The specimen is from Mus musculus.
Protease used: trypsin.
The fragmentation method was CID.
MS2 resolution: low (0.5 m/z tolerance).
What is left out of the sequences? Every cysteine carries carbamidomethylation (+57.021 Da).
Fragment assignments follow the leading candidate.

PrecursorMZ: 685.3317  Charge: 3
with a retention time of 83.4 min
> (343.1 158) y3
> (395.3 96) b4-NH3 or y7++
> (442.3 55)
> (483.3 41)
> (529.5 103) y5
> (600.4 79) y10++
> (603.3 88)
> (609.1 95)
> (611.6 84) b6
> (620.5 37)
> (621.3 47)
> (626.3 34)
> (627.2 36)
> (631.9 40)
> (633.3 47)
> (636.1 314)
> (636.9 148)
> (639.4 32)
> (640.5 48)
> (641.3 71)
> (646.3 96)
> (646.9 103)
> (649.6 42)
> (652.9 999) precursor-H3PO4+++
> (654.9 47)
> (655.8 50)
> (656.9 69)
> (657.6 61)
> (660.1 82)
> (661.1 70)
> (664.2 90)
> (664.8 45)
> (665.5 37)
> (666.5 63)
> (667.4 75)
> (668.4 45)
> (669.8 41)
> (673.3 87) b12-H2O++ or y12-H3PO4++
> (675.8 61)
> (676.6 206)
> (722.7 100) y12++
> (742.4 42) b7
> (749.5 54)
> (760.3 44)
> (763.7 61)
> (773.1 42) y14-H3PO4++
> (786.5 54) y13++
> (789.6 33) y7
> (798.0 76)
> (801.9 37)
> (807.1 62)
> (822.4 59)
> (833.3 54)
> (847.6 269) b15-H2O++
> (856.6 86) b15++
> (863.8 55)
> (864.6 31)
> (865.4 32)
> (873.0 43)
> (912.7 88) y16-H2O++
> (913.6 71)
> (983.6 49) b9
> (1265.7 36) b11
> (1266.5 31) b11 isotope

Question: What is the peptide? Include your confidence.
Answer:
1. LVQAAQMLQS(ph)DPYSVPAR (confidence 0.95)